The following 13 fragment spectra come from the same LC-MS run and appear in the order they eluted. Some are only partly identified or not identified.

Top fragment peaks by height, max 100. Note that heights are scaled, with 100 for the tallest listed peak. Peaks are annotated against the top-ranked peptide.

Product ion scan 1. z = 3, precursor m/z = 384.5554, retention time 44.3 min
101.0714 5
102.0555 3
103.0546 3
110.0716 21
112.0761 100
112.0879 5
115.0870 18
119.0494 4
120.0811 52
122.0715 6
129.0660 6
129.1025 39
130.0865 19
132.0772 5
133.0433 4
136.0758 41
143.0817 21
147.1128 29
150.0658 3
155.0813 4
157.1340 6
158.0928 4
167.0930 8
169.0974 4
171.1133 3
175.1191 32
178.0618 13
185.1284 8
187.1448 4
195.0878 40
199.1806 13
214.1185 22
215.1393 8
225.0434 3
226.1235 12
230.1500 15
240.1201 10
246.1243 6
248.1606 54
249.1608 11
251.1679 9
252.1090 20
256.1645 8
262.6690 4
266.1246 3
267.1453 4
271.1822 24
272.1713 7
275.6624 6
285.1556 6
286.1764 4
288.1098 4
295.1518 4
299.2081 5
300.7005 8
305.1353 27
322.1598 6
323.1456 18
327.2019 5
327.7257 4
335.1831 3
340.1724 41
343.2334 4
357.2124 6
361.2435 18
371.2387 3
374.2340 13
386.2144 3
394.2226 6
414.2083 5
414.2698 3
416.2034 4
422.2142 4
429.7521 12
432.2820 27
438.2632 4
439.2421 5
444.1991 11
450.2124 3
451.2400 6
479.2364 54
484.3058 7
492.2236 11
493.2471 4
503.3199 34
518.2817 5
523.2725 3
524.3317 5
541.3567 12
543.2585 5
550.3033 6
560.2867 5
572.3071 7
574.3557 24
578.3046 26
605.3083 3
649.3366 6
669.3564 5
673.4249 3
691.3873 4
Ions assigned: 110.07 is H immonium, 129.10 is y1-H2O, 130.09 is y1-NH3, 147.11 is y1, 167.09 is a2, 195.09 is b2, 214.12 is internal-AAA, 230.15 is y2-H2O, 240.12 is b5^2, 248.16 is y2, 252.11 is b3, 256.16 is internal-AAL, 266.12 is internal-HGA, 285.16 is internal-GAK[Formyl], 286.18 is internal-ALT, 295.15 is a4, 305.14 is b4-H2O, 323.15 is b4, 327.20 is internal-AK[Formyl]V, 343.23 is y3-H2O, 357.21 is internal-AALT, 361.24 is y3, 414.27 is y4-H2O, 422.21 is internal-HGAK[Formyl], 432.28 is y4, 451.24 is a5, 479.24 is b5, 503.32 is y5, 574.36 is y6, 578.30 is b6, 649.34 is b7, 673.42 is y7
Possible sequences:
#1 GHGAK[Formyl]VAAALTK (90%)
Modifications: formylation on K5
Matched intensity: 45%
Bonds covered: 10 of 11
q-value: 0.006

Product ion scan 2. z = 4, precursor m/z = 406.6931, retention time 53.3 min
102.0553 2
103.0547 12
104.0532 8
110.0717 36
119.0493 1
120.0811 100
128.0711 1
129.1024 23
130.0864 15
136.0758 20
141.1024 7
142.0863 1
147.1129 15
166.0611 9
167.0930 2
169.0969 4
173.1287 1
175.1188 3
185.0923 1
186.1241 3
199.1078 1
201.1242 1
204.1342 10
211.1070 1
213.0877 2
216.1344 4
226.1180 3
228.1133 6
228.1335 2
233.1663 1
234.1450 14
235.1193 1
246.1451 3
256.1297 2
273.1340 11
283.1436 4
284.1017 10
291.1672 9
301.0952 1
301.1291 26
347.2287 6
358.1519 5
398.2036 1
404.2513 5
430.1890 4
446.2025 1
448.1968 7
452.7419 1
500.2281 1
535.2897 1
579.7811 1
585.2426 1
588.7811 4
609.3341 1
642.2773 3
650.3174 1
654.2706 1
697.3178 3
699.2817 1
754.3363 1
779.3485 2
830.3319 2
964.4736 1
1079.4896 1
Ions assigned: 102.06 is E immonium, 104.05 is M immonium, 110.07 is H immonium, 120.08 is F immonium, 129.10 is y1-H2O, 130.09 is y1-NH3, 136.08 is Y immonium, 147.11 is y1, 173.13 is internal-LS-CO, 185.09 is internal-PD-CO, 201.12 is internal-LS, 213.09 is internal-PD, 216.13 is y2-H2O, 234.15 is y2, 235.12 is internal-HP, 273.13 is internal-YH-CO, 283.14 is a2, 301.13 is internal-YH, 347.23 is y3, 398.20 is internal-PDK[Carbamidomethyl], 430.19 is b3-H2O, 448.20 is b3, 535.29 is y5, 579.78 is y10-H2O^2, 588.78 is y10^2, 650.32 is y6, 964.47 is y8, 1079.49 is y9
Possible sequences:
#1 FYHPDK[Carbamidomethyl]EDGMLSK (55%)
#2 FYHPD[Carbamidomethyl]KEDGMLSK (10%)
#3 FYHPDKE[Carbamidomethyl]DGMLSK (10%)

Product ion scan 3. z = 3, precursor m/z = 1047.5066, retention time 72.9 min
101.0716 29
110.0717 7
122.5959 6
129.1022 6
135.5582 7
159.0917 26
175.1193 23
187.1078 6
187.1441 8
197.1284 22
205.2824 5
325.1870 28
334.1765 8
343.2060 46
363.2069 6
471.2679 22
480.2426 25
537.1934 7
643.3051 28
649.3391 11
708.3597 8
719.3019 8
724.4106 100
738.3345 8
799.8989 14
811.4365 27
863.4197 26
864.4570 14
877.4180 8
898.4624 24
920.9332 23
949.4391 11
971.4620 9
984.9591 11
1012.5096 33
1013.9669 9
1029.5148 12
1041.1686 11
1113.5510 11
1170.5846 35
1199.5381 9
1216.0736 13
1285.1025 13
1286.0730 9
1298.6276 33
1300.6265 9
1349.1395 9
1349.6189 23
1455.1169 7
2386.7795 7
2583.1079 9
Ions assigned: 101.07 is Q immonium, 110.07 is H immonium, 159.09 is W immonium, 175.12 is y1, 187.14 is a2, 197.13 is b2-H2O, 325.19 is b3-H2O, 343.21 is y3, 471.27 is y4, 708.36 is b6, 724.41 is y7, 811.44 is y8, 863.42 is b14^2, 864.46 is b7, 898.46 is y9, 920.93 is b15^2, 949.44 is b16^2, 984.96 is b17^2, 1012.51 is y10, 1041.17 is prec-NH3^3, 1113.55 is y11, 1170.58 is y12, 1199.54 is b22-NH3^2, 1216.07 is y23^2, 1285.10 is b24^2, 1298.63 is y14, 1349.14 is y25^2
Possible sequences:
#1 LTQVEHRVGFEWNEDGAGTNSSPGVQPAR at M+2 (99%)
Modifications: none
Matched intensity: 72%
Bonds covered: 16 of 28
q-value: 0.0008

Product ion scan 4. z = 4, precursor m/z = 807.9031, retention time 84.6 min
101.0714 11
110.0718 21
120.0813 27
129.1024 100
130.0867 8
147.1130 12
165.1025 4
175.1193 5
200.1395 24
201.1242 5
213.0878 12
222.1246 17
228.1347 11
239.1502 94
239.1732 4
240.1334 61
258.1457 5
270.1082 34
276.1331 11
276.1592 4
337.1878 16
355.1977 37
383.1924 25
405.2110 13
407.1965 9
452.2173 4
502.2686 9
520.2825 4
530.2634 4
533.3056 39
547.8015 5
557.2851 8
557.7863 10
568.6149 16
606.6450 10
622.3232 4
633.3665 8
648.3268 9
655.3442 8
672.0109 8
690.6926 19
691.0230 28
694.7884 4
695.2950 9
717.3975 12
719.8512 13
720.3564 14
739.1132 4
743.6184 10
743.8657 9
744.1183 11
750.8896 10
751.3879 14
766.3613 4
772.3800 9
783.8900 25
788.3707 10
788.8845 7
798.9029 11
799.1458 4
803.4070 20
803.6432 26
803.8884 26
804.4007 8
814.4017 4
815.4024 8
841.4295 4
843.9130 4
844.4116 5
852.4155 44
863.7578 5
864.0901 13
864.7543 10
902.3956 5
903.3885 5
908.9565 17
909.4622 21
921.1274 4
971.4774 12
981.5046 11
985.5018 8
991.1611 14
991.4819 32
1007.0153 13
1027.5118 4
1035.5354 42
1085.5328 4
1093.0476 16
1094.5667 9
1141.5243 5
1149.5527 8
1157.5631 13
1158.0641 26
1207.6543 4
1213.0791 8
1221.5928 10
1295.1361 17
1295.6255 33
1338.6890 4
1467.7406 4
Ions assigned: 101.07 is a1, 110.07 is H immonium, 120.08 is F immonium, 129.10 is y1-H2O, 130.09 is y1-NH3, 147.11 is y1, 213.09 is internal-PD, 228.13 is internal-IGG, 239.15 is b2-H2O, 240.13 is b2-NH3, 258.15 is y2-H2O, 270.11 is internal-PDG, 276.13 is internal-FQ, 276.16 is y2, 337.19 is b3-NH3, 383.19 is internal-PDGI, 452.22 is b4-NH3, 530.26 is internal-PDGIF, 533.31 is y4, 568.61 is y14^3, 622.32 is b6-NH3, 648.33 is y5, 655.34 is y11^2, 690.69 is y18^3, 691.02 is y18^3+i, 719.85 is y12^2, 720.36 is y12^2+i, 743.62 is y26^4, 743.87 is y26^4+i, 744.12 is y26^4+2i, 783.89 is y13^2, 803.41 is prec-NH3^4, 843.91 is y14-NH3^2, 844.41 is y14-NH3^2+i, 852.42 is y14^2, 863.76 is y22^3, 864.09 is y22^3+i, 908.96 is y15^2, 909.46 is y15^2+i, 991.16 is y26^3, 991.48 is y8-NH3, 1007.02 is y17^2, 1035.54 is y18^2, 1093.05 is y19^2, 1141.52 is b10-NH3, 1157.56 is y20^2, 1158.06 is y20^2+i, 1213.08 is y21-NH3^2, 1221.59 is y21^2, 1295.14 is y22^2, 1467.74 is b26-H2O^2
Possible sequences:
#1 QKPDGIFQEDGPVIHQEMIGGFRDTREK at M+1 (90%)
#2 Q[Deamidated]KPDGIFQEDGPVIHQEMIGGFRDTREK (5%)
Modifications: none
Matched intensity: 68%
Bonds covered: 16 of 27
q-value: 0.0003

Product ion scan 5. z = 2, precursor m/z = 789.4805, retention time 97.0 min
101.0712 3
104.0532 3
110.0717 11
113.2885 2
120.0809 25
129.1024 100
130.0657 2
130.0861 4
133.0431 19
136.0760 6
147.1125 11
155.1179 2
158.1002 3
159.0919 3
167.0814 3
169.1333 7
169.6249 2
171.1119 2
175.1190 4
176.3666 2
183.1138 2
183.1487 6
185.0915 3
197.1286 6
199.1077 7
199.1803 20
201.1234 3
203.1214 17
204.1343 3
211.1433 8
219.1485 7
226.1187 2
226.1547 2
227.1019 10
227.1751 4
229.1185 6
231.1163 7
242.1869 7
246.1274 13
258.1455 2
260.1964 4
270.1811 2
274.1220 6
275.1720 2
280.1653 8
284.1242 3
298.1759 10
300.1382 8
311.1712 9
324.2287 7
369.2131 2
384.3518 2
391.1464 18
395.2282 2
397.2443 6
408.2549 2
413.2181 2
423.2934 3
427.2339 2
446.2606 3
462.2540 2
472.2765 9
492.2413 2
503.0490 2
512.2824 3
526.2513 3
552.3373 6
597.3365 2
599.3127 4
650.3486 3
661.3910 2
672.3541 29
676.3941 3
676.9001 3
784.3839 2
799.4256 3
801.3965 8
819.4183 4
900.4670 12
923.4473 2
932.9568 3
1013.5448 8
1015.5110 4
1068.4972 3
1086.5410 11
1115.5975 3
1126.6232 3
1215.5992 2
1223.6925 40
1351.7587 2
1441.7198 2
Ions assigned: 129.10 is y1-H2O, 130.09 is y1-NH3, 147.11 is y1, 199.18 is a2, 227.18 is b2, 258.15 is y2-H2O, 284.12 is internal-PEG, 324.23 is internal-PLL, 423.29 is internal-PLLV, 446.26 is y4, 526.25 is internal-PEGLE, 552.34 is internal-PLLVE, 672.35 is y6, 676.39 is y12^2, 676.90 is y12^2+i, 801.40 is y7, 900.47 is y8, 1013.54 is y9, 1126.62 is y10, 1223.69 is y11
Possible sequences:
#1 IIKPLLVEPEGLEK (99%)
Modifications: none
Matched intensity: 43%
Bonds covered: 9 of 13
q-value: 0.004
Cleavage: one end was not made by the enzyme

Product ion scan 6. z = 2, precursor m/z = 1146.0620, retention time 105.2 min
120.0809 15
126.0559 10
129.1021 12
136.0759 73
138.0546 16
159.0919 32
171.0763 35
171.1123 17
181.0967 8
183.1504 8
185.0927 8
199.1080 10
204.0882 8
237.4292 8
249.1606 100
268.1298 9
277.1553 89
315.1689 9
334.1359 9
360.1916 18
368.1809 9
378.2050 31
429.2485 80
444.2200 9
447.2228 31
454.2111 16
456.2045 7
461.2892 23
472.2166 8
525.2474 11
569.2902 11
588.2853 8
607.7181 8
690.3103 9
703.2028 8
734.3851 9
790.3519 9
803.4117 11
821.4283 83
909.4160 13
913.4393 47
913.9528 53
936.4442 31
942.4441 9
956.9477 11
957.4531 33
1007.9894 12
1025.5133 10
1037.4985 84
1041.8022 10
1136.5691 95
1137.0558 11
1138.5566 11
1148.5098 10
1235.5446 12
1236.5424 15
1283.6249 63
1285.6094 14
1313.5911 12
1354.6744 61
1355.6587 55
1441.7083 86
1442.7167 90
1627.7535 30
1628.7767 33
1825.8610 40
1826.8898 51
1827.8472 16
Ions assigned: 120.08 is F immonium, 129.10 is y1-H2O, 136.08 is Y immonium, 159.09 is W immonium, 171.11 is internal-PT-CO, 181.10 is internal-PT-H2O, 185.09 is internal-SP, 199.11 is internal-PT, 249.16 is a2, 277.16 is b2, 360.19 is b3-H2O, 378.21 is b3, 447.22 is b4-H2O, 461.29 is y4, 472.22 is internal-SPTW, 734.39 is y6, 803.41 is y7-H2O, 821.43 is y7, 913.44 is y16^2, 936.44 is b8, 956.95 is y17^2, 957.45 is y17^2+i, 1037.50 is y9, 1136.57 is y10, 1137.06 is prec-NH3^2, 1283.62 is y11, 1354.67 is b12, 1441.71 is y13, 1442.72 is y13+i, 1825.86 is y16
Possible sequences:
#1 IYTSPTWSAFVTDSSWSARK at M+1 (99%)
Modifications: none
Matched intensity: 65%
Bonds covered: 12 of 19
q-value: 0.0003

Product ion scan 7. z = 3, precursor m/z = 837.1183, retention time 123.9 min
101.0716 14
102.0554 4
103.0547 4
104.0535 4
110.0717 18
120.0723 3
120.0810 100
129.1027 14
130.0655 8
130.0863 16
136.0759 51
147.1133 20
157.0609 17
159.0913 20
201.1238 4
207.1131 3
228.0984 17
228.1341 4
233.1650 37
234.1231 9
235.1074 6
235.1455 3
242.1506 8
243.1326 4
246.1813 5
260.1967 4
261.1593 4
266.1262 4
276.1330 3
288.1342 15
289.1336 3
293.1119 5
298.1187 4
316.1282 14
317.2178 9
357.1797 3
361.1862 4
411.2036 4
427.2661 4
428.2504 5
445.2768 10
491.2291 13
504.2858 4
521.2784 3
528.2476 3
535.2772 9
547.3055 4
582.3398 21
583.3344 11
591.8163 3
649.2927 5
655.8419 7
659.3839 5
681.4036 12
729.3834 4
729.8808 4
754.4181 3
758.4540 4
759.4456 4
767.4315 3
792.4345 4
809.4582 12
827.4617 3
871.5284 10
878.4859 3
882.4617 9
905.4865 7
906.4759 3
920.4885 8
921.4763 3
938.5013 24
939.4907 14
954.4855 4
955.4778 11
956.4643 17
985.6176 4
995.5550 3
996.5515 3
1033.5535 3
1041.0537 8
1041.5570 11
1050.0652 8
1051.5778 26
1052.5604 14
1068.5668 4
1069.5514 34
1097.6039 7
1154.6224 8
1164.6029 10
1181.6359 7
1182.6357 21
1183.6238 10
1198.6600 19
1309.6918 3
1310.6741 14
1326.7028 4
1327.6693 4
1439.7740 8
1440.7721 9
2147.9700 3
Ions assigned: 101.07 is Q immonium, 102.06 is a1, 110.07 is H immonium, 120.08 is F immonium, 129.10 is y1-H2O, 130.09 is y1-NH3, 147.11 is y1, 159.09 is W immonium, 228.13 is internal-QV, 233.17 is internal-FL-CO, 242.15 is internal-IQ, 243.13 is internal-LE, 260.20 is y2, 261.16 is internal-FL, 266.13 is internal-HQ, 276.13 is internal-QF, 288.13 is a2, 298.12 is b2-H2O, 316.13 is b2, 317.22 is y3, 357.18 is internal-EQV, 411.20 is b3-H2O, 427.27 is y4-H2O, 428.25 is y4-NH3, 445.28 is y4, 535.28 is b9^2, 582.34 is y5, 591.82 is b10^2, 655.84 is b11^2, 681.40 is y6, 729.38 is b12^2, 729.88 is b12^2+i, 792.43 is y7-NH3, 809.46 is y7, 920.49 is y8-H2O, 921.48 is y8-NH3, 938.50 is y8, 955.48 is b16-NH3^2, 956.46 is b8, 1051.58 is y9, 1069.55 is b9, 1164.60 is b10-H2O, 1181.64 is b20^2, 1182.64 is b10, 1198.66 is y10, 1309.69 is y11-NH3, 1310.67 is b11, 1326.70 is y11, 1439.77 is y12, 1440.77 is y12+i
Possible sequences:
#1 EWLGNREALIQFLEQVHQGIK at M+1 (98%)
Modifications: none
Matched intensity: 64%
Bonds covered: 14 of 20
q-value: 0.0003

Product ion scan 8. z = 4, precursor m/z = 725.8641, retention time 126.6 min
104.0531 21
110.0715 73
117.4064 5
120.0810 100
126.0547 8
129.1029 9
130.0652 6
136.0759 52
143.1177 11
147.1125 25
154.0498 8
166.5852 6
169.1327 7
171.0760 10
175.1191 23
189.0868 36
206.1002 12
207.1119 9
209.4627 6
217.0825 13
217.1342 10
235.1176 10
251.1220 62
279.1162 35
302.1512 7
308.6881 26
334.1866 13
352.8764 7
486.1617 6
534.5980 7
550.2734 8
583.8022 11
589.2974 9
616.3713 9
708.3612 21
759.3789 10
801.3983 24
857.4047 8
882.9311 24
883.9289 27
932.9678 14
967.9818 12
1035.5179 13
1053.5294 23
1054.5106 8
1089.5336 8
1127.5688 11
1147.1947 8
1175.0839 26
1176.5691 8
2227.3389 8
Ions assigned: 110.07 is H immonium, 120.08 is F immonium, 136.08 is Y immonium, 175.12 is y1, 189.09 is a2, 217.08 is b2, 235.12 is internal-HP, 302.15 is internal-PFG, 308.69 is y4^2, 334.19 is internal-PVH, 534.60 is y12^3, 616.37 is y4, 708.36 is y10^2, 801.40 is y12^2, 882.93 is y13^2, 967.98 is y15^2, 1035.52 is b10, 1175.08 is y19^2
Possible sequences:
#1 SEPVHPFGLAVYGEHIFWTDWVRR at M+2 (90%)
Modifications: none
Matched intensity: 54%
Bonds covered: 9 of 23
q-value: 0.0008

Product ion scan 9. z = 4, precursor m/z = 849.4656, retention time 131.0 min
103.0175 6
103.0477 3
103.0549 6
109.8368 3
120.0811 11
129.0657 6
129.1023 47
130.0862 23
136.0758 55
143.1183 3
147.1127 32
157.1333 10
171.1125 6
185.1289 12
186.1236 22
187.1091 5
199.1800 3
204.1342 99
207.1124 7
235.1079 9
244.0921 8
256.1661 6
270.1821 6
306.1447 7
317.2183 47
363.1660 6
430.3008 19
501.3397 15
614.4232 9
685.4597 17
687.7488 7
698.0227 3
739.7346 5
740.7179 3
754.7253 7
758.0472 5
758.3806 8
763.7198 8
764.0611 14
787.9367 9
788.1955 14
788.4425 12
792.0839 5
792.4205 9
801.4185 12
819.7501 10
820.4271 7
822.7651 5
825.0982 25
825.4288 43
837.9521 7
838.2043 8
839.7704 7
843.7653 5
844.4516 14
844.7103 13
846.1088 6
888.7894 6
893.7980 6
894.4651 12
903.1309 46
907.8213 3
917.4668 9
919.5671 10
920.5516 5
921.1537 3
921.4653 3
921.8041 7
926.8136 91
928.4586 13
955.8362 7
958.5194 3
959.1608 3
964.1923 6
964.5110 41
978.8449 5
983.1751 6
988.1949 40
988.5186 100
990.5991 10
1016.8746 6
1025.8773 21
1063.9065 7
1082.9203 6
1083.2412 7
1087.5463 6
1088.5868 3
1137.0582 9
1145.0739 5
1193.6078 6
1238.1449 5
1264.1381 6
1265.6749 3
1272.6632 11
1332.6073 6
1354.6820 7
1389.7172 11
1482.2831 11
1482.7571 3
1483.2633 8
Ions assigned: 120.08 is F immonium, 129.07 is b2, 129.10 is y1-H2O, 130.09 is y1-NH3, 136.08 is Y immonium, 143.12 is internal-VA-CO, 147.11 is y1, 157.13 is internal-AI-CO, 171.11 is internal-VA, 185.13 is internal-AI, 186.12 is y2-H2O, 187.11 is y2-NH3, 204.13 is y2, 207.11 is internal-AY-CO, 235.11 is internal-AY, 244.09 is b3, 256.17 is internal-AIA, 306.14 is internal-AAY, 317.22 is y3, 430.30 is y4, 501.34 is y5, 614.42 is y6, 685.46 is y7, 763.72 is b19^3, 764.06 is b19^3+i, 787.94 is y27^4, 801.42 is b20^3, 825.10 is b21^3, 825.43 is b21^3+i, 844.45 is prec-NH3^4, 903.13 is b23^3, 919.57 is y9, 926.81 is b24^3, 964.51 is b25^3, 988.19 is b26^3, 990.60 is y10, 1025.88 is b27^3, 1088.59 is y28^3, 1145.07 is b19^2, 1264.14 is b22-NH3^2, 1272.66 is b22^2, 1332.61 is b11, 1389.72 is b24^2
Possible sequences:
#1 AGDFLENHYRELRRPYTVAIAAYALALLGK at M+3 (90%)
Modifications: none
Matched intensity: 66%
Bonds covered: 14 of 29
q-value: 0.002

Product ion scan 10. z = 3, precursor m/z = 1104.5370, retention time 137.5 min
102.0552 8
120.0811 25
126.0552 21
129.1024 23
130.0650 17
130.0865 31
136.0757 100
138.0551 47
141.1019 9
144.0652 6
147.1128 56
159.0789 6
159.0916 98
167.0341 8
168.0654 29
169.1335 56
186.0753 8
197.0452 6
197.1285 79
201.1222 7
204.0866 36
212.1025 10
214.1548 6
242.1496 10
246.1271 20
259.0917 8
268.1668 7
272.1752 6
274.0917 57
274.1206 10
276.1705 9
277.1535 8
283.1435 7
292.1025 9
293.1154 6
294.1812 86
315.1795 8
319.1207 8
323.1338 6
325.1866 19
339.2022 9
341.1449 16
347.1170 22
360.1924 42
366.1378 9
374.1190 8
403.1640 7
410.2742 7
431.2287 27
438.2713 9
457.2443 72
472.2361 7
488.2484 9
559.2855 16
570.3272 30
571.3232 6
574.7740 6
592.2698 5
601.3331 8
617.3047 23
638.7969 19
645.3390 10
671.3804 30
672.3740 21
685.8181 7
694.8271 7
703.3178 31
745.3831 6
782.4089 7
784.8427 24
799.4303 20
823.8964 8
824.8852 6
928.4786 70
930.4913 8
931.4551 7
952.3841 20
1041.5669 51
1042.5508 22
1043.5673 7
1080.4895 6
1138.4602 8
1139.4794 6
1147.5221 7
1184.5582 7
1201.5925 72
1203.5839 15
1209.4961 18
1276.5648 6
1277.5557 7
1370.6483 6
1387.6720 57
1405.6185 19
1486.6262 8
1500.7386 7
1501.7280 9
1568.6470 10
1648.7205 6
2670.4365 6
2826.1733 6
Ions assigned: 102.06 is E immonium, 120.08 is F immonium, 129.10 is y1-H2O, 130.09 is y1-NH3, 136.08 is Y immonium, 147.11 is y1, 159.09 is W immonium, 169.13 is internal-PV-CO, 197.13 is internal-PV, 214.15 is a3, 242.15 is b3, 246.13 is internal-C[Carbamidomethyl]I-CO, 259.09 is internal-EE, 268.17 is internal-GIP, 274.12 is internal-C[Carbamidomethyl]I, 276.17 is y2-H2O, 277.15 is y2-NH3, 293.12 is internal-EY, 294.18 is y2, 315.18 is internal-WK, 319.12 is internal-WC[Carbamidomethyl]-CO, 339.20 is b4, 347.12 is internal-WC[Carbamidomethyl], 360.19 is internal-PVY, 374.12 is internal-DEE, 403.16 is internal-C[Carbamidomethyl]IE, 410.27 is a5, 431.23 is internal-PVYA, 438.27 is b5, 457.24 is y3, 570.33 is y4, 601.33 is b6, 617.30 is internal-PVYAW, 671.38 is y5, 672.37 is b7, 782.41 is y6-NH3, 799.43 is y6, 823.90 is b15^2, 928.48 is y7, 1041.57 is y8, 1043.57 is b10, 1184.56 is y9-NH3, 1201.59 is y9, 1370.65 is b23^2, 1387.67 is y10
Possible sequences:
#1 AGIPVYAWKGETDEEYLWC[Carbamidomethyl]IEQTLYFK at M+2 (99%)
Modifications: carbamidomethylation on C19
Matched intensity: 65%
Bonds covered: 17 of 26
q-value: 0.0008

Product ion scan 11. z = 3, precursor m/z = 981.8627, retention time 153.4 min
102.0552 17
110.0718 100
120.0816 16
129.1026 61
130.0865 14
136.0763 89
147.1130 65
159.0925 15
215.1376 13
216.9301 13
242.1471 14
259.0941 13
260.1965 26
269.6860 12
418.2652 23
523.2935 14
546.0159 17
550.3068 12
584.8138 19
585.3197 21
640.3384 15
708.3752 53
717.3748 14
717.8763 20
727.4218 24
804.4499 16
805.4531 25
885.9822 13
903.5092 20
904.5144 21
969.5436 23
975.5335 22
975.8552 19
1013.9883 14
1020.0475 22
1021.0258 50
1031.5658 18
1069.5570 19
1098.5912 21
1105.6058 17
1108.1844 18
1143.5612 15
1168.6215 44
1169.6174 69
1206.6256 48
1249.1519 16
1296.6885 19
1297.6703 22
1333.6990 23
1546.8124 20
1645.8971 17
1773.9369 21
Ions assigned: 102.06 is E immonium, 110.07 is H immonium, 129.10 is y1-H2O, 130.09 is y1-NH3, 136.08 is Y immonium, 147.11 is y1, 159.09 is W immonium, 215.14 is internal-TL, 259.09 is internal-EE, 260.20 is y2, 418.27 is y4, 584.81 is y11^2, 585.32 is b10^2, 640.34 is y12-NH3^2, 708.38 is b12-H2O^2, 717.37 is b12^2, 717.88 is b12^2+i, 727.42 is b6, 804.45 is y8, 805.45 is y15^2, 903.51 is y9, 904.51 is y9+i, 969.54 is b8, 975.53 is prec-NH3^3, 1020.05 is b17^2, 1031.57 is y10, 1069.56 is b18^2, 1098.59 is b9, 1168.62 is y11, 1169.62 is b10, 1296.69 is y12, 1297.67 is b23-NH3^2, 1333.70 is y24-H2O^2, 1546.81 is b13, 1645.90 is b14, 1773.94 is b15
Possible sequences:
#1 RTWLGLLEEAYTLVQHQVSEGLSALK at M+2 (98%)
Modifications: none
Matched intensity: 77%
Bonds covered: 15 of 25
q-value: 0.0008

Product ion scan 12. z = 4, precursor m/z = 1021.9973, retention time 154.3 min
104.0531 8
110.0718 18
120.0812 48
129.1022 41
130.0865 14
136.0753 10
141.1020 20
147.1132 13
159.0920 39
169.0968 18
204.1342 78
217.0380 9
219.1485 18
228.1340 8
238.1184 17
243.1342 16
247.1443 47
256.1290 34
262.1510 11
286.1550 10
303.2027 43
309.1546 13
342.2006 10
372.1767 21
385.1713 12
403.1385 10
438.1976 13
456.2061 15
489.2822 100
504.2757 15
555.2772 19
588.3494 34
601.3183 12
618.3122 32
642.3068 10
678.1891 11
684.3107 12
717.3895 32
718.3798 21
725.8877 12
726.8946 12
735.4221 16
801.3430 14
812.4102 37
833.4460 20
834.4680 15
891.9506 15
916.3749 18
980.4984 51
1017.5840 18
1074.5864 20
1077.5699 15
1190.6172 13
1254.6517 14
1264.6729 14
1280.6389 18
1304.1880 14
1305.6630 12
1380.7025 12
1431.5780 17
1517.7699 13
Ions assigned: 104.05 is M immonium, 120.08 is F immonium, 129.10 is y1-H2O, 130.09 is y1-NH3, 147.11 is y1, 159.09 is W immonium, 204.13 is y2, 219.15 is a2, 228.13 is internal-QV, 243.13 is internal-IE, 247.14 is b2, 286.16 is internal-VW, 303.20 is y3, 342.20 is internal-VIE, 372.18 is internal-IEE, 489.28 is y4, 588.35 is y5, 618.31 is b5, 717.39 is b6, 735.42 is y6, 1077.57 is y9
Possible sequences:
#1 FVIEEVPGELM[Oxidation]QEDLATDDVMLLDTWDQVFVWVGK at M+2 (35%)
#2 FVIEEVPGELMQEDLATDDVM[Oxidation]LLDTWDQVFVWVGK at M+2 (20%)
#3 FVIEEVPGELMQEDLATDDVMLLDTW[Oxidation]DQVFVWVGK at M+2 (15%)
#4 FVIEEVP[Oxidation]GELMQEDLATDDVMLLDTWDQVFVWVGK at M+2 (10%)

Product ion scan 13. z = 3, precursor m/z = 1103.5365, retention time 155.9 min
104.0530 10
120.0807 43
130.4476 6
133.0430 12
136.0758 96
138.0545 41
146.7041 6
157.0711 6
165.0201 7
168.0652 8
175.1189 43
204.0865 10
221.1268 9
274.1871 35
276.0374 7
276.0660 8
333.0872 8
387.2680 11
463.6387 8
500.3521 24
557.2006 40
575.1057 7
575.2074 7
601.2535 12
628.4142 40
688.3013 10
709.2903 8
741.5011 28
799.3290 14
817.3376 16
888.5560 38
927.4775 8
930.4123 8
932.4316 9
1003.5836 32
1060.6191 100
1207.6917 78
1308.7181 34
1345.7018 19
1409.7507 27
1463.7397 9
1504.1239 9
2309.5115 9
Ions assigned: 104.05 is M immonium, 120.08 is F immonium, 133.04 is C(cam) immonium, 136.08 is Y immonium, 175.12 is y1, 274.19 is y2, 276.07 is internal-C[Carbamidomethyl]D, 333.09 is internal-C[Carbamidomethyl]DG, 387.27 is y3, 500.35 is y4, 557.20 is b5-H2O, 575.21 is b5, 628.41 is y5, 688.30 is b6, 741.50 is y6, 799.33 is b7-H2O, 817.34 is b7, 888.56 is y7, 930.41 is b8, 1003.58 is y8, 1060.62 is y9, 1207.69 is y10, 1308.72 is y11, 1409.75 is y12
Possible sequences:
#1 ELC[Carbamidomethyl]DGLELENEDVYM[Oxidation]ATTFGDFIQLLVR at M+2 (85%)
Modifications: carbamidomethylation on C3 and oxidation on M15
Matched intensity: 79%
Bonds covered: 16 of 27
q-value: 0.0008

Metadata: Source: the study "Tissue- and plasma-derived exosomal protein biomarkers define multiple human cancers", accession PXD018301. The study's record names Homo sapiens and Mus musculus. The study profiles the proteome of exosomes and exomeres from cancer cell lines, tissue explants, plasma and other bodily fluids to find pan-exosome markers and cancer-specific exosomal protein biomarkers. The digesting enzyme was trypsin. Precursor fragmentation: HCD.